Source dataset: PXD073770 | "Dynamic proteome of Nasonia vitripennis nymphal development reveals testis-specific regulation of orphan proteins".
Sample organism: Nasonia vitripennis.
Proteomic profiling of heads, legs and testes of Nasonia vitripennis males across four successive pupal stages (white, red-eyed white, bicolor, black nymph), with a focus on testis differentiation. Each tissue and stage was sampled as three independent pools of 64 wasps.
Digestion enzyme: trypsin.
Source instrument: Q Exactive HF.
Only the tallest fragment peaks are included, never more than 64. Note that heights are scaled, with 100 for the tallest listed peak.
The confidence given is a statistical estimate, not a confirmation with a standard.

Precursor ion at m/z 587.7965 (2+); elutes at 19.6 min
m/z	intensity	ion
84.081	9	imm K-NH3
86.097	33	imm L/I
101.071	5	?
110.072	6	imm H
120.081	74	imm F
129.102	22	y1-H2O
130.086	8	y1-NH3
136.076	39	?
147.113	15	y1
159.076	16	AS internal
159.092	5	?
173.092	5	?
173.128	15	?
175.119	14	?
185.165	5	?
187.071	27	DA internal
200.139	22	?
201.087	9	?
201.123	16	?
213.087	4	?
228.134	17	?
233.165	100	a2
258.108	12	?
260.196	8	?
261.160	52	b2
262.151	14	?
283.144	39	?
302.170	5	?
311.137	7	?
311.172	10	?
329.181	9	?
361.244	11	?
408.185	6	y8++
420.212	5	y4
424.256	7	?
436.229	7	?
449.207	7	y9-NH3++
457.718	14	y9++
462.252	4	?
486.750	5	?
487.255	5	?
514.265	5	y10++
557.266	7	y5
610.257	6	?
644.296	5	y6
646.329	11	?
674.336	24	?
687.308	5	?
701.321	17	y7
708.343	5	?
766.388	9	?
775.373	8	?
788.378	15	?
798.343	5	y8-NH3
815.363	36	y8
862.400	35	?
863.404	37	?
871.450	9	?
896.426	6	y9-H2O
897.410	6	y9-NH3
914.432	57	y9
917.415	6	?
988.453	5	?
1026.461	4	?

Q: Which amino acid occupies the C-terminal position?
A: Lysine [K].

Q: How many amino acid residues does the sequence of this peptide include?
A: Its length is 11 residues.

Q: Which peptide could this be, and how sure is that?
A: FIVNGSHDASK (0.99)

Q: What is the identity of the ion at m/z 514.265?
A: The ion y10++ gives the peak at m/z 514.265; it corresponds to the last 10 residues (IVNGSHDASK), charge 2+.

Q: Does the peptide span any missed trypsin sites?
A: No missed sites.